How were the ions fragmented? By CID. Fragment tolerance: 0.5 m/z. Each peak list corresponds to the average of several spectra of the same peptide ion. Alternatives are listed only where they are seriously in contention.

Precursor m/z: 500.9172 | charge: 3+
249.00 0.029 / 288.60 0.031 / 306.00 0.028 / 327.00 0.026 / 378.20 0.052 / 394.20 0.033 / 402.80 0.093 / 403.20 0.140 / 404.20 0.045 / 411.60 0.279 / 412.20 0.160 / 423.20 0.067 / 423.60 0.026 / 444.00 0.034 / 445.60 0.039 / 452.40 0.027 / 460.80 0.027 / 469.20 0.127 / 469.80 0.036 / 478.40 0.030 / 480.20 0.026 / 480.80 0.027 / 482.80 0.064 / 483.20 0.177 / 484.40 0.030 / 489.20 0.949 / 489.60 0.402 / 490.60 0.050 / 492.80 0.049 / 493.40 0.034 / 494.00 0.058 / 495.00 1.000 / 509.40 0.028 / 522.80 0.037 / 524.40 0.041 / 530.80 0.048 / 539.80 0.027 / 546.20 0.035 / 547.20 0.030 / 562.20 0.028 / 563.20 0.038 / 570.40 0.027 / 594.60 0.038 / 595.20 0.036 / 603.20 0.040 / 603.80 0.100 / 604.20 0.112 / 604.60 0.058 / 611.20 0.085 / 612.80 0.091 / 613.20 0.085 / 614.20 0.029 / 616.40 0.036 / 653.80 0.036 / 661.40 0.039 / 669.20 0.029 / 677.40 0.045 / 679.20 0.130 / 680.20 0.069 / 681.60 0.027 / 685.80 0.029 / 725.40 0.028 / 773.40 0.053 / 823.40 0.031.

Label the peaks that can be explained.
precursor-H2O 3+ (495.00) | b(8) 2+ (489.20) | y(7) 2+ (411.60) | b(5) (679.20) | y(8) 2+ (469.20) | y(10)-H2O 2+ (603.80) | y(7)-H2O 2+ (402.80) | y(10) 2+ (612.80) | y(5) (611.20) | b(5) M+1 (680.20) | y(3) (423.20) | b(3) (378.20) | y(6) (725.40)

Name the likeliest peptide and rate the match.
LYTWDPNSTYIK
Probability correct: 99%
Other candidates: none found

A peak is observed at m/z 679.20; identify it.
For m/z 679.20, the assignment is b(5): the first 5 residues (LYTWD), charge 1+.

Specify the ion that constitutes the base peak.
m/z 495.00 represents precursor-H2O 3+, namely the whole peptide after loss of water.